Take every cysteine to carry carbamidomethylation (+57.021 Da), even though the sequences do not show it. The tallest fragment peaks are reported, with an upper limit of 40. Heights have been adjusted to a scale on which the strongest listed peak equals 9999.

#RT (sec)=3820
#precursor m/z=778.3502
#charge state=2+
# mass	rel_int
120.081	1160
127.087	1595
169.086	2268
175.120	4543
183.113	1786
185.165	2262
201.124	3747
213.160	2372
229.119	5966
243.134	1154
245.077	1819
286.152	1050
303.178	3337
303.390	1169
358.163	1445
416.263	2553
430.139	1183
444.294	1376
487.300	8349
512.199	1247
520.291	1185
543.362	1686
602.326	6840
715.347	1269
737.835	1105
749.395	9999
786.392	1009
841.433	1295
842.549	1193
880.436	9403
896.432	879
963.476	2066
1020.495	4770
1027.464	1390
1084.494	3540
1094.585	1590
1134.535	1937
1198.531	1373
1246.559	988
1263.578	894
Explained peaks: y1 = 175.120 | y2 = 303.178 | y3 = 416.263 | y4 = 487.300 | y5 = 602.326 | y6 = 749.395 | y7 = 880.436 | y8 = 1027.464 | y9 = 1084.494 | y10 = 1198.531 | b2 = 229.119 | b3 = 358.163 | y2-NH3 = 286.152 | y8-CH4SO = 963.476 | y9-CH4SO = 1020.495 | y10-CH4SO = 1134.535 | y11-CH4SO = 1263.578 | b5-NH3 = 512.199 | a2 = 201.124 | int(DE) = 245.077 | Imm-F = 120.081
Putative peptide: LDENGM[+15.9949]MFDALQR, 65% / LDENGMM[+15.9949]FDALQR, 30%
Observed mass: 1554.686 Da

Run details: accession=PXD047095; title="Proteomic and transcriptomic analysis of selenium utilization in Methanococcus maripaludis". The sample was prepared from Methanococcus maripaludis. The study asks which genes and proteins of the methanogenic archaeon Methanococcus maripaludis respond to selenium supply. Five replicate cultures grown with selenite (culture 0) were serially passaged eight times in selenium-free medium (cultures 1 to 8), and the proteome and transcriptome of selenium-adequate and selenium-depleted cells were compared. Selenium sources and putative transporter mutants were further tested with a reporter strain. Sample conditions: strain: JJ (DSM 2067); genome: CP026606; material: cells; medium: McSe medium. Proteolysis: trypsin. Instrument: Q Exactive; fragmentation: HCD.